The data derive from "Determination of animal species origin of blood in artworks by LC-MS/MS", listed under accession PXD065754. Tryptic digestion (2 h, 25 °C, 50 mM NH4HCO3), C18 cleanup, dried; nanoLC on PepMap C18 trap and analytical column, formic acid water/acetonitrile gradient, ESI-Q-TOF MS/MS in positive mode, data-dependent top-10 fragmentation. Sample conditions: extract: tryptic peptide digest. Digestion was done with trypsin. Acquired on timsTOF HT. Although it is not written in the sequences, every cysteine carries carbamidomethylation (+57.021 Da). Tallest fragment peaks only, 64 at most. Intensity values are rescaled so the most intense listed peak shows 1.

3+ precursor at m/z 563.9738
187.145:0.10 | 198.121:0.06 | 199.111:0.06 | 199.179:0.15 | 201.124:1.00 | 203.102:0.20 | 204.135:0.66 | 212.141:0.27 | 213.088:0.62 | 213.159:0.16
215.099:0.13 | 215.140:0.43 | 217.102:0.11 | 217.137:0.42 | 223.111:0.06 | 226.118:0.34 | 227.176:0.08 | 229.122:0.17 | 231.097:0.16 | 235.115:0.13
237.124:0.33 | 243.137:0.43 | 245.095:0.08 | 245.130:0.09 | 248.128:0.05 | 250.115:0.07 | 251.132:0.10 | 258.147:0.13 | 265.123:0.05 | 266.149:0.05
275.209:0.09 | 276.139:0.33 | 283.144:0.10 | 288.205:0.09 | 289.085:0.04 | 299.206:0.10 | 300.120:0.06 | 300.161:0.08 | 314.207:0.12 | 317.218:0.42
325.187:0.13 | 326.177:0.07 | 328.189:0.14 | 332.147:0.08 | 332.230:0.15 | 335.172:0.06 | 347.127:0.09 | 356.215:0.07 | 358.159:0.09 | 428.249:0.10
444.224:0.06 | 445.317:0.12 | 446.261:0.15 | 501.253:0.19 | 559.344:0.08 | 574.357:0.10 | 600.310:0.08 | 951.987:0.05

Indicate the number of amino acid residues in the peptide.
Residue count: 15.

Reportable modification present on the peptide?
The answer is yes: oxidation on M2.

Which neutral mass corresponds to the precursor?
1688.900 Da, obtained as 3 × (m/z − 1.00728).

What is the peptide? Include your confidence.
1. KM(+15.99)PQVSTETLLEIGK - 0.99

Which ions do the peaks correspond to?
y2 (204.135), y3 (317.218), y4 (446.261), y5 (559.344), b2 (276.139), b4 (501.253), b4^2 (251.132), b5 (600.310), y3-H2O (299.206), y4-H2O (428.249), b2-CH4SO (212.141), b6-H2O^2 (335.172), internal PQV (325.187), internal TET (332.147), internal LLE (356.215)

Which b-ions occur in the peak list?
b2, b4 and b5.